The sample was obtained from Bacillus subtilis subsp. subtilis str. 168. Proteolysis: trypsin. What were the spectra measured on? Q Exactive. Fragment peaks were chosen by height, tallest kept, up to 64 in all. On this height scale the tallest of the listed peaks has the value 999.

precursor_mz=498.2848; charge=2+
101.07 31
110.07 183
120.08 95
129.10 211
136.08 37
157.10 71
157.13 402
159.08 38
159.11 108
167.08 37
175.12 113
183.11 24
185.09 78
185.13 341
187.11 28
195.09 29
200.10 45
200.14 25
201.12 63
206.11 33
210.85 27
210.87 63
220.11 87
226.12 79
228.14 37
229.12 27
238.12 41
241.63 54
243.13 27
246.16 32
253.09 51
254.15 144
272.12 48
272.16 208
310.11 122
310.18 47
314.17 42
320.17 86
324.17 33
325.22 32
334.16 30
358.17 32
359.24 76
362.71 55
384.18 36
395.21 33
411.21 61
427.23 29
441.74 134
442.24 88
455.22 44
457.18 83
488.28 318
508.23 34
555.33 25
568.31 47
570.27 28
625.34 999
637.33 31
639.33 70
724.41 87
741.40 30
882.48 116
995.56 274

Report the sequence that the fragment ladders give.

A neutral mass of 994.555 Da follows from the precursor at m/z 498.2848 with charge 2+.

With water plus a proton (19.018) as the starting point, the y ladder from the C-terminus reads:
y1 175.12: +156.10 = R
y2 246.16: +71.04 = A
y3 359.24: +113.08 = L/I
y4 488.28: +129.04 = E
y5 625.34: +137.06 = H
y6 724.41: +99.07 = V
y8 882.48: +158.07 = tentatively A + S, or G + T, order unknown
End of the y ladder to MH+: 113.08 = L/I

b-ion series, N-terminus onward, starting at 1.007 (a proton):
b2 185.13: +184.12 = tentatively A + L/I, order unknown
b3 272.16: +87.03 = S
b(n) 637.33: +365.17 = unidentified residues
Delta (MH+ - H2O - last b): 340.22 = unidentified residues

Joining the ladders at b 185.13 and y 882.48: 71.04 = A

Matched peptide: LASVHEIAR. Calculated mass: 994.556 Da. The ladders do not distinguish L from I.

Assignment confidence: near certain
Ions assigned: y1 175.12 | y2 246.16 | y3 359.24 | y4 488.28 | y5 625.34 | y6 724.41 | y6²⁺ 362.71 | y8 882.48 | y8²⁺ 441.74 | b2 185.13 | b3 272.16 | b6 637.33 | b3-H2O 254.15 | a2 157.13 | precursor 995.56 | int AS 159.08 | int SV-CO 159.11 | int SV 187.11 | int EI 243.13 | int EIA 314.17 | int SVH 324.17 | int ASVH 395.21 | immonium H 110.07